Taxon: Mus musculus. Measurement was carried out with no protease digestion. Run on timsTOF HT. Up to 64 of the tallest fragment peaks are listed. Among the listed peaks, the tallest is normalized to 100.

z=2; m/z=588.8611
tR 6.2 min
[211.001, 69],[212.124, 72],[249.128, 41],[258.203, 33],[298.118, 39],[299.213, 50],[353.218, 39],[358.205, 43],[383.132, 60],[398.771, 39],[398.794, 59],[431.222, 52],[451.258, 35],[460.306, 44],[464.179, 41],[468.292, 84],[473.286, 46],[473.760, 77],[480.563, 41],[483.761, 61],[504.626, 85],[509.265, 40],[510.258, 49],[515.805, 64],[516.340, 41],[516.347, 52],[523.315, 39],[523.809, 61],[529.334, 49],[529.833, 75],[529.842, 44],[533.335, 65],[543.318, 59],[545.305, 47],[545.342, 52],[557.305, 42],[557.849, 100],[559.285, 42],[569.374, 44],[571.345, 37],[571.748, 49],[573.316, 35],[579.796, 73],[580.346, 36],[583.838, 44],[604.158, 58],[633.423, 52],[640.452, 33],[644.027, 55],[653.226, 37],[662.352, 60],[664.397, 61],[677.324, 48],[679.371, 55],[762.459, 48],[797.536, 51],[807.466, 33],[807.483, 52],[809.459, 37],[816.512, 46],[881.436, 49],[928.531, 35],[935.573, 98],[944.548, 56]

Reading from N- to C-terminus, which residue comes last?
T, threonine.

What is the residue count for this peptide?
Residues: 10.

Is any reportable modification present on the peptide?
Nope.

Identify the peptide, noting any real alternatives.
IQKKAVKNFT, probability 0.99

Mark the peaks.
y4 = 509.265, y6 = 679.371, y7 = 807.466, y8 = 935.573, y8^2+ = 468.292, b5 = 569.374, b7^2+ = 398.771, b9^2+ = 529.334, y2-H2O = 249.128, y6-NH3 = 662.352, y9-H2O^2+ = 523.315, y9-NH3^2+ = 523.809, b3-NH3 = 353.218, parent-NH3^2+ = 580.346

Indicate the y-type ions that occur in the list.
y4, y6, y7 and y8.

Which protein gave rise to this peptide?
Catalase (Cat, P24270), residues 474 to 483.

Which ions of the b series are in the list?
b5, b7 and b9.

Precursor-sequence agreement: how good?
The computed m/z is 588.8586; the error is therefore +4.2 ppm.